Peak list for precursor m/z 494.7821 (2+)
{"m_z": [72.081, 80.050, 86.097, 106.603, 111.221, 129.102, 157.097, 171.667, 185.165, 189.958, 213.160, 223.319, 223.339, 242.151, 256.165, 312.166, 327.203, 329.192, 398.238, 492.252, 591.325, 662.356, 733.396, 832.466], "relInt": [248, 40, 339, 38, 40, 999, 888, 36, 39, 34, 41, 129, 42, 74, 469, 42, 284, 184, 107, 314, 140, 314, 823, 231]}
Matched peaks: 129.102 [a1] | 157.097 [b1] | 733.396 [y7] | 256.165 [b2] | 86.097 [immonium L/I] | 492.252 [y4] | 662.356 [y6] | 327.203 [b3] | 72.081 [immonium V] | 832.466 [y8] | 329.192 [y3] | 591.325 [y5] | 398.238 [b4] | 242.151 [int(VAA)] | 312.166 [y3-NH3]
Leading candidate: (carb)-IVAAVYGPR, 90%
Precursor mass error: -0.5 ppm | Bonds covered: 6 of 8 | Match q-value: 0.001 | From protein: Exosome complex component Rrp41 (ecx1, A0A060HEZ9) | Taxon: Nitrososphaera viennensis | Residues whose order the peaks leave open: G7-R9

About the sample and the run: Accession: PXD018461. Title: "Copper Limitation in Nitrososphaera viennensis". Species of origin: Nitrososphaera viennensis EN76. Conditions of this sample: strain: EN76; material: cells; treatment: copper limitation (TETA chelator); time: 13 days; extract: TRIzol protein extract. Digestion enzyme: trypsin. Recorded on Q Exactive Plus. Fragment peaks have been charge-reduced to 1+ wherever their charge could be determined.